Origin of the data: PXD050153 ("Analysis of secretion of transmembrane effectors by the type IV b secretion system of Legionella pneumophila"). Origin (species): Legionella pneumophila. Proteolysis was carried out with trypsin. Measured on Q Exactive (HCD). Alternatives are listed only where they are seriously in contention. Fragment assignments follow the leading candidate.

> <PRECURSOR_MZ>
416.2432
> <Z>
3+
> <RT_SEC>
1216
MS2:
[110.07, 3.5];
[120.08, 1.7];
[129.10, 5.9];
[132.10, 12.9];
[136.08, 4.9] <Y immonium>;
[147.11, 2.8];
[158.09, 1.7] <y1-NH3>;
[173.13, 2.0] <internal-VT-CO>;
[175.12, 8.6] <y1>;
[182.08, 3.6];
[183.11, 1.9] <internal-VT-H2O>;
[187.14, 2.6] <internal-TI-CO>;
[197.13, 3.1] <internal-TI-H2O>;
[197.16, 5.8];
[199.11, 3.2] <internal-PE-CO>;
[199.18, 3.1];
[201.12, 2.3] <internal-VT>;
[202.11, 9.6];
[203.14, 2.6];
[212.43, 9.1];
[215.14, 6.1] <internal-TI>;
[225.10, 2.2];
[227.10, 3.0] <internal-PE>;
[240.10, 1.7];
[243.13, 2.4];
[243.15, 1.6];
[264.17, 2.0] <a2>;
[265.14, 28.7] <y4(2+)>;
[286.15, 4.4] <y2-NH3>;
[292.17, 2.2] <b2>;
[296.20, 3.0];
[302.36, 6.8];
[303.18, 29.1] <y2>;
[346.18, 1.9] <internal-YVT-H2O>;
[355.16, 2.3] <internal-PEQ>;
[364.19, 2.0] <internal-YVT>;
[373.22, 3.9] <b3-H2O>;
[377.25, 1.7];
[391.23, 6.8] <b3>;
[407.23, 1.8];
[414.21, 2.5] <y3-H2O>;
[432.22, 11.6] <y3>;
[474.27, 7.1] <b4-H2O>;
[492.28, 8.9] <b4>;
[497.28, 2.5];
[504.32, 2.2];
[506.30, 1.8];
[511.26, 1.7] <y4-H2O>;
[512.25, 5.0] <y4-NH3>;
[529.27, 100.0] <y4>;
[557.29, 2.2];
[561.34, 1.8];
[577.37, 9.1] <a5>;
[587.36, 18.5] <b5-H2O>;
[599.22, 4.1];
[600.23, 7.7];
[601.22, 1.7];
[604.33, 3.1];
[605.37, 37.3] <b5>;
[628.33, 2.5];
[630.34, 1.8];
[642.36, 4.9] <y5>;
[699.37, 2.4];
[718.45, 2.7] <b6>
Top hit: KYVTILPEQR
Probability: 0.99
Elemental formula: C57H95N15O16 | Calculated monoisotopic mass: 1245.7081 Da | Error: -0.3 ppm | Source protein: Large ribosomal subunit protein bL27 (rpmA, Q5ZS69) | Precursor neutral mass: 1245.708 Da | Stretches of unproven order: K1-Y2